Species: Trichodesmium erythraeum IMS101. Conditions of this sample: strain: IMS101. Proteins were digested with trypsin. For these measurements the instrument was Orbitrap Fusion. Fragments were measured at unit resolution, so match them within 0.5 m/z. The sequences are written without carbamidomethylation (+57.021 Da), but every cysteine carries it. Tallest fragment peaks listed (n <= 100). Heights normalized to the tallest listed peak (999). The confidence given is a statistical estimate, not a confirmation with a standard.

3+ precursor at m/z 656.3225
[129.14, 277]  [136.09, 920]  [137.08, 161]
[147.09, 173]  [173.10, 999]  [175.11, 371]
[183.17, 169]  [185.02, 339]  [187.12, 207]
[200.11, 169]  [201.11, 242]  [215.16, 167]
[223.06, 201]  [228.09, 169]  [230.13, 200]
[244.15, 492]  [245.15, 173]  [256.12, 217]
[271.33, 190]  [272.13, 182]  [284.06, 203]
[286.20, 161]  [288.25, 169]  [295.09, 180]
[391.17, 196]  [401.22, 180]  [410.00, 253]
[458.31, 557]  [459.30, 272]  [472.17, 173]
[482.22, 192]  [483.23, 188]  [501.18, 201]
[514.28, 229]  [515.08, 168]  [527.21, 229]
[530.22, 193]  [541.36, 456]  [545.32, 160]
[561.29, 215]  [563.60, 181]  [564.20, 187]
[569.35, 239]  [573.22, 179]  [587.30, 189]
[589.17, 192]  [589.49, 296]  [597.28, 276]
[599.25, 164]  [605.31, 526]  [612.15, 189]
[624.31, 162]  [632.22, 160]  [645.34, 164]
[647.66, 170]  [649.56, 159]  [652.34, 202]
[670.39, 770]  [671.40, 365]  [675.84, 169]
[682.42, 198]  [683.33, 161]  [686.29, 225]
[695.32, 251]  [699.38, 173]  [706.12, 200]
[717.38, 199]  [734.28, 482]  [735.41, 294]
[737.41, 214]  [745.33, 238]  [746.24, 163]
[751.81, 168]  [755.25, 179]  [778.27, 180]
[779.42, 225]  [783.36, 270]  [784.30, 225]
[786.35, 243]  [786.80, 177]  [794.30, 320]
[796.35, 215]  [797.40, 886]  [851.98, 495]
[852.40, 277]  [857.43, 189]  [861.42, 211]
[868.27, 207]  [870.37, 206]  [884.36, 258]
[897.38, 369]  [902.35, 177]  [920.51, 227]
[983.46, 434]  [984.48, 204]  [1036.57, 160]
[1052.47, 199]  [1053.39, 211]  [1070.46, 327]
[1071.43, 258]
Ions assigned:
- imm Y, 136.09
- a2, 173.10
- y1, 175.11
- b2, 201.11
- y2, 288.25
- y3, 401.22
- y4, 458.31
- b4, 472.17
- b5, 569.35
- y5-H2O, 587.30
- y5, 605.31
- y6-NH3, 717.38
- y6, 734.28
- y6 isotope, 735.41
- b13(2+), 755.25
- b7-H2O, 779.42
- b7, 797.40
- y7, 897.38
- b9, 983.46
- b10, 1070.46
- b10 isotope, 1071.43
Candidate: SIDRPIN[Deamidated]ADSYEM[Oxidation]GILR
Confidence: high
PTMs: deamidation on N7 and oxidation on M13; Theoretical neutral mass: 1965.9466 Da; Precursor mass error: -0.5 ppm; Share of listed intensity explained: 32%; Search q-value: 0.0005; Organism: Trichodesmium erythraeum; Residues the ladder does not order: S1-I2, D3-R4, I6-N7, A8-D9